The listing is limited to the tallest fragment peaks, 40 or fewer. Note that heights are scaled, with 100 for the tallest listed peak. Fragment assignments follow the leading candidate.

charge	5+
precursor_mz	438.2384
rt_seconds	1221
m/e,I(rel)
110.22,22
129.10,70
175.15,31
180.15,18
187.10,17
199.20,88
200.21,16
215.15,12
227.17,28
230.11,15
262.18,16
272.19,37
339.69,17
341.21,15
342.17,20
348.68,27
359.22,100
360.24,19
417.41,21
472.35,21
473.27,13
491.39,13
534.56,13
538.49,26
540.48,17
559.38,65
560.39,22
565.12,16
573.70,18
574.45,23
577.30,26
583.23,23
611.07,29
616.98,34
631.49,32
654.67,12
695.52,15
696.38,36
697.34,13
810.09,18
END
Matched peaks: 359.22 is y3, 199.20 is a2, 559.38 is y5, 696.38 is y6, 616.98 is y17^3, 631.49 is y12^2, 175.15 is y1, 227.17 is b2, 348.68 is y6^2, 538.49 is y10^2, 583.23 is y16^3, 110.22 is Imm-H, 560.39 is y5 M+1, 472.35 is y4, 417.41 is y7^2, 342.17 is y3-NH3 or b6^2, 360.24 is y3 M+1, 810.09 is y15^2, 180.15 is y3^2, 573.70 is y11^2, 540.48 is y15^3, 262.18 is y2, 695.52 is y13^2, 341.21 is y3-H2O, 697.34 is y6 M+1, 654.67 is y18^3
Putative peptide: ILLTKNDKDAGGQHHSIPSR
Estimated confidence: 99%
Chemical formula: C93H155N31O30
Calculated mass: 2186.1556 Da
Precursor error: +0.0 ppm
Explained intensity: 71%
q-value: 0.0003
Neutral mass: 2186.156 Da
Order not shown by the fragments: N6-D7, G11-Q13

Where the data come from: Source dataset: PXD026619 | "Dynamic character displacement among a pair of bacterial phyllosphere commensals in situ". Species listed for the study: Rhizobium sp. Leaf68 and Sphingomonas sp. Leaf257. Protease for the digest: trypsin. Setup: Orbitrap Fusion, HCD. Fragment m/z values are accurate only to about 0.5.